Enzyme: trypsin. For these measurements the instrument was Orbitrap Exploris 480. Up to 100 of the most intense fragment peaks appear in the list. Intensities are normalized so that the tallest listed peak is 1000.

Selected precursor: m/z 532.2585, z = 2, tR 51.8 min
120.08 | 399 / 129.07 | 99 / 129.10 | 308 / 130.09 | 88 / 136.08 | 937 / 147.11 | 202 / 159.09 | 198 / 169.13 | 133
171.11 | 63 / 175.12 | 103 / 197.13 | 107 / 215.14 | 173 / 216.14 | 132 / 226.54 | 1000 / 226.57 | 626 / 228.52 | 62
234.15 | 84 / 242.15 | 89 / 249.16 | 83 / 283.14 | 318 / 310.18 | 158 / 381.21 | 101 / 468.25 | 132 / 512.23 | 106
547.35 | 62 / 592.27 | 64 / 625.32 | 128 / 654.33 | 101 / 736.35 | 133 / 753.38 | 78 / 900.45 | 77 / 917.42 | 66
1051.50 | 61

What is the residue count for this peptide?
The peptide is 8 residues long.

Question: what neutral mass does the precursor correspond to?
A neutral mass of 1062.502 Da follows from (m/z − 1.00728) × 2.

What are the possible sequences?
YFQLSDYK
Match probability: 0.99
Alternatives: n/a

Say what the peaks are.
120.08 is Imm-F, 129.10 is y1-H2O, 130.09 is y1-NH3, 136.08 is Imm-Y, 147.11 is y1, 242.15 is int. QL, 283.14 is a2, 310.18 is y2, 512.23 is y4, 625.32 is y5, 736.35 is y6-NH3, 753.38 is y6, 900.45 is y7, 917.42 is b7

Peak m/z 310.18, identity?
The peak at m/z 310.18 is assigned to y2, which represents the last 2 residues (YK), charge 1+.

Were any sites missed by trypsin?
It has none.

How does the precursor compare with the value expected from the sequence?
The calculated m/z comes out at 532.2584, for an error of +0.2 ppm.

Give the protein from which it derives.
Acetyl-CoA synthetase-like protein (DAEQUDRAFT_811987, A0A165PRK3, Daedalea quercina), residues 94 to 101; the same sequence is also encoded elsewhere (other genes: 1).